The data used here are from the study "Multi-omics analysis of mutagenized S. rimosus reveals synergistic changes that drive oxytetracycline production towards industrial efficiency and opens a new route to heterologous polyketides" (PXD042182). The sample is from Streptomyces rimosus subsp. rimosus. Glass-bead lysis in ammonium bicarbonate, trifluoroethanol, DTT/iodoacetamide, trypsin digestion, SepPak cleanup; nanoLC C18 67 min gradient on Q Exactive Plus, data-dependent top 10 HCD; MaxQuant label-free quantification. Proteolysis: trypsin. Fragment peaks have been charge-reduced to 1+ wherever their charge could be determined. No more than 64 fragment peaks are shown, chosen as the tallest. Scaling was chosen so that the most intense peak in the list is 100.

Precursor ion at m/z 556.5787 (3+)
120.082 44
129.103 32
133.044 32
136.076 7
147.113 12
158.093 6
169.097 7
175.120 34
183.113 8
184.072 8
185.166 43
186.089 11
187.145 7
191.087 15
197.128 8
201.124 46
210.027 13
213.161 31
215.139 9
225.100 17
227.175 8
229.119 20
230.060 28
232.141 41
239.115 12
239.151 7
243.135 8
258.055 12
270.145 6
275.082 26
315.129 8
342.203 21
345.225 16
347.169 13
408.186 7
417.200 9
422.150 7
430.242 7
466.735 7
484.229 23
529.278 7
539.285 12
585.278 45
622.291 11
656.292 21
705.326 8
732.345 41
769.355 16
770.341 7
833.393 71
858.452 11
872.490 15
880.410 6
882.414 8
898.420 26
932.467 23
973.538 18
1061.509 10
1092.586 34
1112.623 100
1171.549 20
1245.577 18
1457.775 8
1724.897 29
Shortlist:
* C(cam)NFGQEVTFTHDGR | 0.99
Elemental formula: C70H102N22O24S
Theoretical neutral mass: 1666.7158 Da
Cleavages seen: 11 of 13
From protein: Ferric nitrobindin-like protein (SRIMR7_16630, A0ABY3Z210)
Measured neutral mass: 1666.714 Da
Order not fixed by the main ion series: C1-N2, G4-Q5
Peaks accounted for: 175.120 -> y1+, 232.141 -> y2+, 347.169 -> y3+, 484.229 -> y4+, 585.278 -> y5+, 732.345 -> y6+, 833.393 -> y7+, 417.200 -> y7++, 932.467 -> y8+, 466.735 -> y8++, 1061.509 -> y9+, 275.082 -> b2+, 422.150 -> b3+, 158.093 -> y1-NH3+, 1171.549 -> y10-H2O+, 258.055 -> b2-NH3+, 133.044 -> a1+, 315.129 -> internal-GQE, 120.082 -> imm. F